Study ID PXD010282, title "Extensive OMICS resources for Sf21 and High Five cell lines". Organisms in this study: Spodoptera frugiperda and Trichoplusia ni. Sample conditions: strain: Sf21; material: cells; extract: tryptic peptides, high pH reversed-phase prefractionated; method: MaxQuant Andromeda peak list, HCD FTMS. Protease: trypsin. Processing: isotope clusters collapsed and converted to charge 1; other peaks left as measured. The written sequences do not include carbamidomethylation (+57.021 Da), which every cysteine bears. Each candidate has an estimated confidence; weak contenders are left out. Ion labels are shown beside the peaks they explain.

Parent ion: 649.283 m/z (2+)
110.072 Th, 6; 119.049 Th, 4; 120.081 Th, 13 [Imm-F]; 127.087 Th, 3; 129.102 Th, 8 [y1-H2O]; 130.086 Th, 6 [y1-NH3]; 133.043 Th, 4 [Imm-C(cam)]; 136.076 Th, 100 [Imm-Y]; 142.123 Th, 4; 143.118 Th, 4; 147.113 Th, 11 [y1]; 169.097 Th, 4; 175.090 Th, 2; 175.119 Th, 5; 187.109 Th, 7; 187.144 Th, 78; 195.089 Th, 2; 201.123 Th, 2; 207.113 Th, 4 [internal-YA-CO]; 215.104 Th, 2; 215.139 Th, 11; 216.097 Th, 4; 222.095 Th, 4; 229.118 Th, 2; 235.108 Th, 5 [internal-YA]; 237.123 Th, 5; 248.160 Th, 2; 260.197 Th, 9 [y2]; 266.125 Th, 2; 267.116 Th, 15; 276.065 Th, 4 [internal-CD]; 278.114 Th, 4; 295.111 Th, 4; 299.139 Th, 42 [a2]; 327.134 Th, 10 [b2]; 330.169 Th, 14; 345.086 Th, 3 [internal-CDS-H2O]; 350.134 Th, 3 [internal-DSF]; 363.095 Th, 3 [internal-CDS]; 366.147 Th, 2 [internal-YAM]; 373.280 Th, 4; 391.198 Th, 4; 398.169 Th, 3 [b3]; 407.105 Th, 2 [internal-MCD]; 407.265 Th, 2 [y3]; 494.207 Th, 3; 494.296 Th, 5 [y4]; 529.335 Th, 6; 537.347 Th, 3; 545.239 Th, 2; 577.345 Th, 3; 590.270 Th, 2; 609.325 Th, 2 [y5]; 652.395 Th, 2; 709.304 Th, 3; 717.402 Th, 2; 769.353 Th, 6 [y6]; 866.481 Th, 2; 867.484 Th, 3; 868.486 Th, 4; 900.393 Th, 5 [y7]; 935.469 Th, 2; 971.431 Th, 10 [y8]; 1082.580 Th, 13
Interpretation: YYAMCDSFIK
Est. probability: 0.99
Matched intensity: 52%; Bond coverage: 8 of 9; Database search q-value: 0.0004; Precursor neutral mass: 1296.551 Da